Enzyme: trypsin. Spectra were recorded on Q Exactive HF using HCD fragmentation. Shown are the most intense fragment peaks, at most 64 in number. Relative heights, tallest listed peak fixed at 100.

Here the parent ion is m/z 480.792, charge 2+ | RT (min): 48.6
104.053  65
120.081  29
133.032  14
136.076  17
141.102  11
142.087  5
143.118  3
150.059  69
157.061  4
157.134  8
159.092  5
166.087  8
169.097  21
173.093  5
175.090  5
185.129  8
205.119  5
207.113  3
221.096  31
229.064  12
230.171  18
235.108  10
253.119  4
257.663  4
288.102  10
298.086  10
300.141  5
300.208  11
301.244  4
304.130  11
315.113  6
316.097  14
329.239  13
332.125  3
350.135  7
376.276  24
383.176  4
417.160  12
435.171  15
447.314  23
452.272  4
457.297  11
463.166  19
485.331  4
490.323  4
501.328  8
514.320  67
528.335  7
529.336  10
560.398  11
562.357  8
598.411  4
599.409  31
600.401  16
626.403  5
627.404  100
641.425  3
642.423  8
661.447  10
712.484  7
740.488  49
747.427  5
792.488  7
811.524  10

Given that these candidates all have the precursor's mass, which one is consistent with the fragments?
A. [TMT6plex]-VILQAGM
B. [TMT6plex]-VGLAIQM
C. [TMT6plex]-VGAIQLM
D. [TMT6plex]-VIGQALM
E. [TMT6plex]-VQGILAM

E fits best. Match counts for b and y ions: 3 for A, 3 for B, 4 for C, 4 for D and 8 for E.

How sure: secure, 98%
Marked peaks:
150.059	y1
221.096	y2
329.239	b1
457.297	b2
514.320	b3
627.404	b4
740.488	b5
811.524	b6
301.244	a1
599.409	a4
157.134	int LA-CO
185.129	int LA
104.053	immonium M
230.171	intact tag